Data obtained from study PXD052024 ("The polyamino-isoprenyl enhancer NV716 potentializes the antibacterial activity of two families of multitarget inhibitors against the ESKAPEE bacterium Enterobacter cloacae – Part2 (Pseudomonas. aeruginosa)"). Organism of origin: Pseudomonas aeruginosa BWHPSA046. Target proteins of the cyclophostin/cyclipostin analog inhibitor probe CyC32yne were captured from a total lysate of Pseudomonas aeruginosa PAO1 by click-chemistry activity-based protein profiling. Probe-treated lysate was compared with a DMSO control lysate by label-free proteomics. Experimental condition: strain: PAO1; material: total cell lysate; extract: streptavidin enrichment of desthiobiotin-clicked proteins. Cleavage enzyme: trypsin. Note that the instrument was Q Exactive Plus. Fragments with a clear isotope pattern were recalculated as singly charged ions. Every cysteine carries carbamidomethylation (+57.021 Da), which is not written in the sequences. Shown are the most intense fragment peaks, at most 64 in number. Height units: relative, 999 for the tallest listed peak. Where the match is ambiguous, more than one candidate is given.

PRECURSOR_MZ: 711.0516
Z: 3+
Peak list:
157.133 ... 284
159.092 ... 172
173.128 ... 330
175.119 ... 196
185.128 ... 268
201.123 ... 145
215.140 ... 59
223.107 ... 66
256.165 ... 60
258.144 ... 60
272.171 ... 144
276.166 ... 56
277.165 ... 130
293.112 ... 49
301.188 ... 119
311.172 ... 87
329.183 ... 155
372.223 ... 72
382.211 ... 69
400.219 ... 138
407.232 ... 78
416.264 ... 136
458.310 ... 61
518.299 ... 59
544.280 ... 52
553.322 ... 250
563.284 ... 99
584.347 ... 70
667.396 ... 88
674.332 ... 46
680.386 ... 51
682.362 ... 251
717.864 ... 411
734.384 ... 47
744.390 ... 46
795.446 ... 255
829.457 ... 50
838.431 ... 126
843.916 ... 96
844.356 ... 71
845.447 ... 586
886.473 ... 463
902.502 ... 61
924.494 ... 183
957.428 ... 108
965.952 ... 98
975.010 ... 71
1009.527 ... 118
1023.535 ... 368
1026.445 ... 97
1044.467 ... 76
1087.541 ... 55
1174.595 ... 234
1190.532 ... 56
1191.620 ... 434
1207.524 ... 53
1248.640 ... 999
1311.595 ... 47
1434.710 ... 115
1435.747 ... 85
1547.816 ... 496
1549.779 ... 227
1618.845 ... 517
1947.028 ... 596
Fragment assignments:
157.133: a2
159.092: imm(W)
175.119: y1
185.128: b2
256.165: int IAA
258.144: int SGI
301.188: a4
311.172: b4-H2O
329.183: b4
458.310: y4
584.347: b7
717.864: y14 2+
829.457: y8
845.447: y17 2+
886.473: y9
1009.527: y21 2+
1023.535: y10
1174.595: y12-NH3
1191.620: y12
1248.640: y13
1434.710: y14
1547.816: y15
1618.845: y16
1947.028: y20
Possible peptides:
#1 IASGIAALWGPAHGGANEAVLR: very strong
Modified residues: none | Monoisotopic mass: 2130.1334 Da | Mass error: -0.2 ppm | Backbone bonds with an ion: 14 of 21 | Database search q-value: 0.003 | Organism: Pseudomonas aeruginosa | Observed mass: 2130.133 Da | Order not shown by the fragments: S3-G4, P11-A12, G15-E18, A19-L21